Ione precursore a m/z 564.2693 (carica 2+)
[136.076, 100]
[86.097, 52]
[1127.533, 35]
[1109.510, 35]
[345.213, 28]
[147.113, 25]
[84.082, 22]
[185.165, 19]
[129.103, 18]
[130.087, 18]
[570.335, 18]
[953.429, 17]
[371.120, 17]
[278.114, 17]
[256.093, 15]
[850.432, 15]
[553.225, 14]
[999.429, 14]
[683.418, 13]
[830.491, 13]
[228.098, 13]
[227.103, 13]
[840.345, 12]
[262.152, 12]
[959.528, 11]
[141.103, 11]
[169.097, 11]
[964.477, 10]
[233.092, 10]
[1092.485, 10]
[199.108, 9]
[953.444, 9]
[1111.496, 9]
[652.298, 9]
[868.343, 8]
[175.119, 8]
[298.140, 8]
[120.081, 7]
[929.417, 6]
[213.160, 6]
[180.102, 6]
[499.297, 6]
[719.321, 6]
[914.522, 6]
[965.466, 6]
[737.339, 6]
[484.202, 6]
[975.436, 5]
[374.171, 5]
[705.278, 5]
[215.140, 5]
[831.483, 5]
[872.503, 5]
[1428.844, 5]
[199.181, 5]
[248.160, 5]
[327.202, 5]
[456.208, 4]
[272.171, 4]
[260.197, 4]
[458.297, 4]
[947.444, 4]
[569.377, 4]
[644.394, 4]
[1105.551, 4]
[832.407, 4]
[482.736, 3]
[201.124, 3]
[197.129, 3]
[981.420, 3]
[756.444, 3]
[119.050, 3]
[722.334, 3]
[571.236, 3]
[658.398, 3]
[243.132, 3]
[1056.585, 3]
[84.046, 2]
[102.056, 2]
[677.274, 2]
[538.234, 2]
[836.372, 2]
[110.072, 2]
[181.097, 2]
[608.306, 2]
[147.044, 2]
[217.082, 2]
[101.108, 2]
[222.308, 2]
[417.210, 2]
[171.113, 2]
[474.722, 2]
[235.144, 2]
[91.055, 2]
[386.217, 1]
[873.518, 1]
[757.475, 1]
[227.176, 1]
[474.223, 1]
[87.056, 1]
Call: YNLEYYLK with a sodium ion in place of a proton (+21.982 Da); the site is not settled
Match probability: 90%
Close rivals: none found
Taxon: Sordaria macrospora
Annotated peaks:
m/z 84.082: imm(K-NH3)
m/z 86.097: imm(L/I)
m/z 87.056: imm(N)
m/z 101.108: imm(K)
m/z 129.103: y1-H2O
m/z 130.087: y1-NH3
m/z 136.076: imm(Y)
m/z 147.113: y1
m/z 260.197: y2
m/z 278.114: b2
m/z 374.171: b3-NH3
m/z 417.210: y6-NH3++
m/z 474.223: y7-NH3++
m/z 474.722: y7-NH3++ M+1
m/z 482.736: y7++
m/z 705.278: b5
m/z 737.339: y5
m/z 832.407: y6-H2O
m/z 840.345: a6
m/z 850.432: y6
m/z 868.343: b6
m/z 947.444: y7-NH3
m/z 953.429: a7
m/z 964.477: y7
m/z 981.420: b7
m/z 1127.533: prec

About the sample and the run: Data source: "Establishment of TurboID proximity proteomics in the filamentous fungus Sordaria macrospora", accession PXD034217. This one is from Sordaria macrospora. Sample details: material: mycelium; medium: Sordaria Westergaard's medium with 50 nM biotin and 40 mg/L arginine; time: 4 days growth; treatment: biotin boost 10 µM, 30 min; extract: biotin affinity purification (Strep-Tactin). Proteins were cut into peptides with trypsin. The mass spectrometer used for acquisition was Q Exactive HF. The peak lists were processed by MaxQuant, which moves fragments of known charge to their 1+ m/z.